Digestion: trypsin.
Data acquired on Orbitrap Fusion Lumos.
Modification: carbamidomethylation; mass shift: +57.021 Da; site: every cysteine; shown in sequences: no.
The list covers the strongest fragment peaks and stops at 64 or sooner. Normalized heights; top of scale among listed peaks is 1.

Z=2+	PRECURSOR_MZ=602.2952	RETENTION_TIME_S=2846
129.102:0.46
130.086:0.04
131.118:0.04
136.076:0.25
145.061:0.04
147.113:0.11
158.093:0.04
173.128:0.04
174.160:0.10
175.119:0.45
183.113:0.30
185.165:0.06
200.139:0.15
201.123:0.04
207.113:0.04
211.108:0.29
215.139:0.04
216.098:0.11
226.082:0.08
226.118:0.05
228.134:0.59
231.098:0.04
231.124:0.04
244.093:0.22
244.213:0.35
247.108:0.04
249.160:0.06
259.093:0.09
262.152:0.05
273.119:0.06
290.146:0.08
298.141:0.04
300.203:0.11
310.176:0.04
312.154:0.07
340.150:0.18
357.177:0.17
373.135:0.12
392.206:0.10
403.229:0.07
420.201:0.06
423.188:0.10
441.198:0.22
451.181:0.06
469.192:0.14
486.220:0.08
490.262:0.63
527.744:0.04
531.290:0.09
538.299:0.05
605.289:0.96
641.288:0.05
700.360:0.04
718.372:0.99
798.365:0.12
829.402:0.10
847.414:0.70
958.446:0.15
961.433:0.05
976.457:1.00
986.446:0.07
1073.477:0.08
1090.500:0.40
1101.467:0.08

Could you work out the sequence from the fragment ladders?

With m/z 602.2952 and charge 2+, the precursor has a neutral mass of 1202.576 Da.

y series, C-terminal end first, starting from the mass of water plus a proton (19.018):
y1 175.119: +156.101 = R
y2 290.146: +115.027 = D
y3 403.229: +113.083 = L/I
y4 490.262: +87.033 = S
y5 605.289: +115.027 = D
y6 718.372: +113.083 = L/I
y7 847.414: +129.042 = E
y8 976.457: +129.043 = E
y9 1090.500: +114.043 = N
Subtract the last y ion from the whole peptide (MH+): 113.08 = L/I

Beginning at a proton (1.007), read the b ions from the N-terminus:
b2 228.134: +227.127 = a mass that would fit A + R, or L/I + N, or Q + V
b3 357.177: +129.043 = E
b4 486.220: +129.043 = E

The assignment is LNEEIDSLDR, and calculation gives its mass as 1202.578 Da. Telling L from I takes more than these masses.

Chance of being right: 99%
Marked peaks:
158.093,y1-NH3
173.128,int(SL-CO)
175.119,y1
183.113,int(SL-H2O)
200.139,a2
201.123,int(SL)
211.108,b2-NH3
216.098,int(NE-CO)
226.082,int(NE-H2O)
228.134,b2
231.098,int(EE-CO)
244.093,int(NE)
259.093,int(EE)
273.119,y2-NH3
290.146,y2
340.150,b3-NH3
357.177,b3
373.135,int(NEE)
403.229,y3
469.192,b4-NH3
486.220,b4
490.262,y4
605.289,y5
700.360,y6-H2O
718.372,y6
829.402,y7-H2O
847.414,y7
958.446,y8-H2O
976.457,y8
1073.477,y9-NH3
1090.500,y9